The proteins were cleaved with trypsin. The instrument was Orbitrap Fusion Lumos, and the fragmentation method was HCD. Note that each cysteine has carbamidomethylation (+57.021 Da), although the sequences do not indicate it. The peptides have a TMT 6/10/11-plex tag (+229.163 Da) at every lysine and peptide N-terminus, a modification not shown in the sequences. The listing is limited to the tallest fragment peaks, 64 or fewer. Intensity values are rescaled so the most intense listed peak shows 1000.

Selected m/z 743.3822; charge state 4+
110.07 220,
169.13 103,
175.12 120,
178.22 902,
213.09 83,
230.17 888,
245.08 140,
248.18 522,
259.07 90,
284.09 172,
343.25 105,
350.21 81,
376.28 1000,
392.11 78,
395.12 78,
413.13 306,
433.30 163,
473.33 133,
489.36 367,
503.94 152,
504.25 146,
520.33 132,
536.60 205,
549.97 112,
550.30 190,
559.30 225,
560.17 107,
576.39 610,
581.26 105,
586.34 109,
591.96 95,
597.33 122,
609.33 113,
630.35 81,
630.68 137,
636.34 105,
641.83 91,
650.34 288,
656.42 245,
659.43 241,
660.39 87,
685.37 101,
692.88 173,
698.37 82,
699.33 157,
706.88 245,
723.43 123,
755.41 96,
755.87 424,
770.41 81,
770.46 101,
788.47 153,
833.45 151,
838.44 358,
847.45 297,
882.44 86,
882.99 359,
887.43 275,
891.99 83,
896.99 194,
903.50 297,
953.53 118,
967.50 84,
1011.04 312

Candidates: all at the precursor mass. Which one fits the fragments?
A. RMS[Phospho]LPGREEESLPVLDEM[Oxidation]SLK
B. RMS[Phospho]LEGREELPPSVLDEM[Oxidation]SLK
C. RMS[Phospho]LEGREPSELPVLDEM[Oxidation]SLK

Chosen: B (RMS[Phospho]LEGREELPPSVLDEM[Oxidation]SLK). In terms of matched b and y ions, the counts are 5 for A, 9 for B and 5 for C.

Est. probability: 99%
Fragment assignments: whole tag at 230.17, b4-H3PO4++ at 350.21, y1 at 376.28, int(DEM[Oxidation]) at 392.11, y2 at 489.36, b10+++ at 504.25, b11+++ at 536.60, y3 at 576.39, b3-H3PO4 at 586.34, int(PPSVLD) at 609.33, b9-H3PO4++ at 650.34, y4-CH4SO at 659.43, b9++ at 699.33, b10-H3PO4++ at 706.88, y4 at 723.43, b11-H3PO4++ at 755.41, b10++ at 755.87, y5-CH4SO at 788.47, b13-H3PO4++ at 847.45, b13-H2O++ at 887.43, b14-H3PO4++ at 896.99, y6-CH4SO at 903.50, b15-H3PO4++ at 953.53, y6 at 967.50, b16-H3PO4++ at 1011.04